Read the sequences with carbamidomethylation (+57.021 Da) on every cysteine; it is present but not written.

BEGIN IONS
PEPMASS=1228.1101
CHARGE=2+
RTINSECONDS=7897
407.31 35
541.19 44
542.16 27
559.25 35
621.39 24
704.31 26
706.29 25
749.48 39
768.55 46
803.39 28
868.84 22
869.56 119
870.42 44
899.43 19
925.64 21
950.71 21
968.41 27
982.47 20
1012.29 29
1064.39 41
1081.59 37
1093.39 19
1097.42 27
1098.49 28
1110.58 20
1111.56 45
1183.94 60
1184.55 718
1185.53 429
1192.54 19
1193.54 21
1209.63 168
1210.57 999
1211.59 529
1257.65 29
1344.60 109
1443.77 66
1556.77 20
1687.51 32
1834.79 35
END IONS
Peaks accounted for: 621.39 is y5, 768.55 is y6 +F, 982.47 is y8 +DV, 1110.58 is y9 +Q, 1257.65 is y10 +F, 1344.60 is y11 +S, 1443.77 is y12 +V, 1556.77 is y13 +I, 899.43 is b10, 1012.29 is b11 +I, 1111.56 is b12 +V, 1834.79 is b18
Putative peptide: ADIGEVAGDAIVSFQDVFFTTPR (fairly high)
Modifications: none
Elemental formula: C111H167N27O36
Explained intensity: 11%
Cleavages seen: 8 of 22
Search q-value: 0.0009
Source protein: FACT complex subunit POB3 (POB3, Q04636)
Protein's organism: Saccharomyces cerevisiae
Observed mass: 2454.206 Da

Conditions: The analysed material came from Saccharomyces cerevisiae. Sample details: run type: fraction series; material: mother cells; time: one synchronized cell cycle from virgin G1 cells; fraction: 1. Digestion was done with trypsin. The peptides were measured on LTQ Orbitrap. Fragment masses are of low resolution, good to about 0.5 m/z.